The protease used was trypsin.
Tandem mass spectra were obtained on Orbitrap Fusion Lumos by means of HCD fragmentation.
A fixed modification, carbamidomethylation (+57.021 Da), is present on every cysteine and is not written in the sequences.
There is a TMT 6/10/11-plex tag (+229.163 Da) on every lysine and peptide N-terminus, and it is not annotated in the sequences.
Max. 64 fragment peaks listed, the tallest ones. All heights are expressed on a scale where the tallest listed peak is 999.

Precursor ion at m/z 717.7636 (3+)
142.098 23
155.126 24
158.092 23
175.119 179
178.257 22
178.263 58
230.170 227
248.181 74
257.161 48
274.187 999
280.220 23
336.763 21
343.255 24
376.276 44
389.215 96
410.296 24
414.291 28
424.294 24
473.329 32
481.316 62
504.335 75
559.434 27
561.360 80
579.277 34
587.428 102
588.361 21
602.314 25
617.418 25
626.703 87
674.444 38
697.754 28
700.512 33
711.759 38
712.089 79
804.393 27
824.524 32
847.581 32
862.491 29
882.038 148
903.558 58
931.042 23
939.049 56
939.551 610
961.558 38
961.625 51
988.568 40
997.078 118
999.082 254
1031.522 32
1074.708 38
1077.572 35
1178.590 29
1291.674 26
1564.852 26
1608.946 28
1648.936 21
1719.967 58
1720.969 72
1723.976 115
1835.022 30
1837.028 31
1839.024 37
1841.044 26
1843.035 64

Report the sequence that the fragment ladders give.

The 3+ precursor ion, m/z 717.7636, has neutral mass 2150.269 Da.

y series, reading in from the C-terminus, initial value water plus a proton (19.018):
y1 175.119: +156.101 = R
y2 274.187: +99.068 = V
y3 389.215: +115.028 = D
y(n) 1077.572: +688.357 = unidentified residues
y(n) 1564.852: +487.280 = unidentified residues
The last y ion falls 586.42 short of MH+, which corresponds to K(+229.16) with the terminal +229.16

b-ion series, N-terminus onward, starting at 1.007 (a proton):
b1 587.428: +586.421 = K(+229.16) with the terminal +229.16
b2 700.512: +113.084 = L/I
b3 847.581: +147.069 = F
b4 961.625: +114.044 = N
b5 1074.708: +113.083 = L/I

Combined: KLFNL<gap 688.357>DVR. These steps give only the mass of each gap. Mass does not tell L from I, so L stands for either.

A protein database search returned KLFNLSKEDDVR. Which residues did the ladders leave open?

Gap 688.357 -> SK[TMT6plex]ED (688.359)
The whole peptide comes to 2150.267 Da, against 2150.269 measured.

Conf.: secure
Peak annotations: y1-NH3 at 158.092; y1 at 175.119; intact tag at 230.170; y2-NH3 at 257.161; y2 at 274.187; y3 at 389.215; b3 2+ at 424.294; b4 2+ at 481.316; a1 at 559.434; b1 at 587.428; b2 at 700.512; p-H2O 3+ at 711.759; p-NH3 3+ at 712.089; b8 2+ at 824.524; b3 at 847.581; b9 2+ at 882.038; b10-NH3 2+ at 931.042; b10 2+ at 939.551; b4 at 961.625; b5 at 1074.708; y7 at 1077.572; y11 at 1564.852